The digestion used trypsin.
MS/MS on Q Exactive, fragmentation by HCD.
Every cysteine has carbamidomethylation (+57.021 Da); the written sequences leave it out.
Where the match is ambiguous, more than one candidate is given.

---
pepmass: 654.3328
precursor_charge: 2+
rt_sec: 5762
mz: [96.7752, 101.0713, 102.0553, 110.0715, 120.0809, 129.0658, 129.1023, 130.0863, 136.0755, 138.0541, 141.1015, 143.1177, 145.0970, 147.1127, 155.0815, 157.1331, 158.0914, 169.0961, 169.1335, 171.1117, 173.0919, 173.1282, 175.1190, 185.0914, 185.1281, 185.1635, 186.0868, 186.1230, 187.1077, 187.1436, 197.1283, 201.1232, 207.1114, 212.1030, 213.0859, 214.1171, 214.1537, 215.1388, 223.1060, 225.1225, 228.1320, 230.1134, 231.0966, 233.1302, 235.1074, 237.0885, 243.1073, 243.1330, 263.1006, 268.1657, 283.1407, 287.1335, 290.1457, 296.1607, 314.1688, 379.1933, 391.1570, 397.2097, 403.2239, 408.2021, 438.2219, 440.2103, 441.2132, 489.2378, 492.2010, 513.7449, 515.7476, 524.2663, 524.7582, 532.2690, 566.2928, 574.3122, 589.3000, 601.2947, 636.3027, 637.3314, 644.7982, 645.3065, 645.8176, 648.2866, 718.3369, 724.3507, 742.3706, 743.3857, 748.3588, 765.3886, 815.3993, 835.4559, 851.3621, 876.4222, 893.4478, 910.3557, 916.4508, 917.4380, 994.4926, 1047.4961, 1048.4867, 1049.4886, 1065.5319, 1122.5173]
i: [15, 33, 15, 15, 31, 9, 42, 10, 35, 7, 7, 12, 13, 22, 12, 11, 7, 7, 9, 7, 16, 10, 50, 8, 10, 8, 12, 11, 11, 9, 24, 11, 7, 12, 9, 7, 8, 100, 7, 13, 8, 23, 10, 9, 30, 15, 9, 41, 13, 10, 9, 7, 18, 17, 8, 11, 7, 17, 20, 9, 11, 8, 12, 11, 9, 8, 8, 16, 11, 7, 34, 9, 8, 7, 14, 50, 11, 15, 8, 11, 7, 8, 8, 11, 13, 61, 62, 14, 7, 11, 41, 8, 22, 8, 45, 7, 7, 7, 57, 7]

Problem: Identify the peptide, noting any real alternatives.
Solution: EIATQQAYIDR 99%

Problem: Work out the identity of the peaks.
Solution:
101.0713: imm(Q)
102.0553: a1
136.0755: imm(Y)
145.0970: int AT-CO
155.0815: int AT-H2O
157.1331: int IA-CO
158.0914: y1-NH3
173.0919: int AT
175.1190: y1
185.1281: int IA
207.1114: int AY-CO
212.1030: int TQ-H2O
215.1388: a2
225.1225: b2-H2O
230.1134: int TQ
235.1074: int AY
243.1330: b2
290.1457: y2
296.1607: b3-H2O
314.1688: b3
397.2097: b4-H2O
438.2219: y7-H2O²⁺
489.2378: y8-NH3²⁺
524.2663: y9-H2O²⁺
524.7582: y9-NH3²⁺
566.2928: y4
637.3314: y5
645.8176: precursor-NH3²⁺
742.3706: b7
748.3588: y6-NH3
765.3886: y6
876.4222: y7-NH3
893.4478: y7
994.4926: y8
1065.5319: y9